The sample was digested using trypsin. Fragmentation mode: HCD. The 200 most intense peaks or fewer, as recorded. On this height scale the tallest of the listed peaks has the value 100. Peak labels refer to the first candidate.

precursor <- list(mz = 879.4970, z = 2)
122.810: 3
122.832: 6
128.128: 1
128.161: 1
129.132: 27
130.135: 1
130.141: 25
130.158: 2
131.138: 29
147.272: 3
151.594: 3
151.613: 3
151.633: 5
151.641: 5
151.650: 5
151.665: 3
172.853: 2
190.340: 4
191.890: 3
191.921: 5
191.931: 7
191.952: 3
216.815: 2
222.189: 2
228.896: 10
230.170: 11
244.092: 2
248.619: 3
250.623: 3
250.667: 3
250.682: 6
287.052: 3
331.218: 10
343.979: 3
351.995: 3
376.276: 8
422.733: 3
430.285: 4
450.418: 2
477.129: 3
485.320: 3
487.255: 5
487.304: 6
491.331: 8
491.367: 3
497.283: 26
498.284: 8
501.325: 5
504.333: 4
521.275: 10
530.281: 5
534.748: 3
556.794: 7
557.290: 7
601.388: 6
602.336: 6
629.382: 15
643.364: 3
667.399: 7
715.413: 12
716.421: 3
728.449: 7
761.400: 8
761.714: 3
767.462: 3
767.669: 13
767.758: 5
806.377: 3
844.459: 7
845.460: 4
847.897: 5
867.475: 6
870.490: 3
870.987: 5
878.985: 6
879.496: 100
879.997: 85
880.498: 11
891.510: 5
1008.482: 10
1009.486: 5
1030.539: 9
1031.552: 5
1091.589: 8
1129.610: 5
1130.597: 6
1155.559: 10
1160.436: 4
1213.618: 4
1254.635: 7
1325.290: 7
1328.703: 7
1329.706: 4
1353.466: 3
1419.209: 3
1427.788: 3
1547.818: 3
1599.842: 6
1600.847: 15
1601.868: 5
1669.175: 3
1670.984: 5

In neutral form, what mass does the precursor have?
The value is 1756.979 Da, the product of (m/z − 1.00728) and 2.

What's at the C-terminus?
Residue: lysine (K).

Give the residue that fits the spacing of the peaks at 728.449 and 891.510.
Peak-to-peak difference 163.061; matches tyrosine (Y), residue mass 163.063.

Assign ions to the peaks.
879.496  prec++
879.997  prec++ isotope
131.138  reporter
129.132  reporter
130.141  reporter
629.382  b4
230.170  cleaved tag
880.498  prec++ 2nd isotope
331.218  b1
1030.539  y6
376.276  y1
1091.589  b8
667.399  y3
728.449  b5
1328.703  y9
556.794  y7-NH3++
487.304  y2-NH3
867.475  y5
601.388  a4
501.325  b3
1129.610  y7
870.987  prec-NH3++
891.510  b6
504.333  y2
430.285  b2
1329.706  y9 isotope
1427.788  y10
870.490  prec-H2O++
128.128  reporter
130.135  reporter

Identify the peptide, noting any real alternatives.
(+229.16)-TVAQVYAEYQK(+229.16)
Match probability: 99%

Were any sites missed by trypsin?
None present.

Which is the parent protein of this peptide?
ATP-dependent DNA helicase (BWR10_04920, A0AAX0K2H8), residues 172 to 182 (not unique: other genes encoding it, 1).

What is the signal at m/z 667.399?
The peak at m/z 667.399 is the ion y3, which here means the last 3 residues (YQK), charge 1+.